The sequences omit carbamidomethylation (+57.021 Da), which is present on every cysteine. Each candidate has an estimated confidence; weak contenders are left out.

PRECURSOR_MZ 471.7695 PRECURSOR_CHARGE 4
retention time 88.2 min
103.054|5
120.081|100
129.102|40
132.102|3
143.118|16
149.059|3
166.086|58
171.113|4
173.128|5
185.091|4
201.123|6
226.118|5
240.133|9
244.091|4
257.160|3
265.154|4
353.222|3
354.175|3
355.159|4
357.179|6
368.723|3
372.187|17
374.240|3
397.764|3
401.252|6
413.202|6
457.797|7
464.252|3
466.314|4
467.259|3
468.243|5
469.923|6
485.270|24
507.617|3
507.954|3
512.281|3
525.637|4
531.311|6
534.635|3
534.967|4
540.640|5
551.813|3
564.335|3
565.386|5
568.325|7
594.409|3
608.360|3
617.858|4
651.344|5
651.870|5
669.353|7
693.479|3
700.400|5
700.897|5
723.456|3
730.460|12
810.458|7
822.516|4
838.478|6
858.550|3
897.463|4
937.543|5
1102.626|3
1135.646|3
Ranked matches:
* KQDLPSLDEKPRIVVF [high, 99%]
Mods: none; Theoretical neutral mass: 1883.0516 Da; Intensity explained: 65%; Bonds covered: 13 of 15; Source protein: Heat shock protein 105 kDa (HSPH1, Q92598); Neutral mass: 1883.049 Da; Residues the ladder does not order: K1-Q2, P11-R12
Peak annotations:
b2-H2O^2 120.08
y1 166.09
SL-CO internal 173.13
PS internal 185.09
SL internal 201.12
b2-NH3 240.13
QD internal 244.09
b2 257.16
y2 265.15
b3-H2O 354.18
b3-NH3 355.16
b3 372.19
DLPS internal 413.20
PRIV internal 466.31
b4-NH3 468.24
b12^3 469.92
b4 485.27
b13^3 507.62
b13^3+i 507.95
b14^3 540.64
y9^2 551.81
y10^2 608.36
b6-H2O 651.34
y11^2 651.87
b6 669.35
y12^2 700.40
y12^2+i 700.90
y6 730.46
b14^2 810.46
y7 858.55
b8 897.46
y9 1102.63

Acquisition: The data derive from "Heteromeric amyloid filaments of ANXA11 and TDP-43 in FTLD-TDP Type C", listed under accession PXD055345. Organism: Homo sapiens. Conditions of this sample: material: prefrontal cortex, sarkosyl-insoluble filament extract; clinical group: FTLD-TDP type C; extract: sarkosyl-insoluble, chymotrypsin digest; fraction: 1. Proteolysis was carried out with chymotrypsin. Setup: Q Exactive Plus, HCD.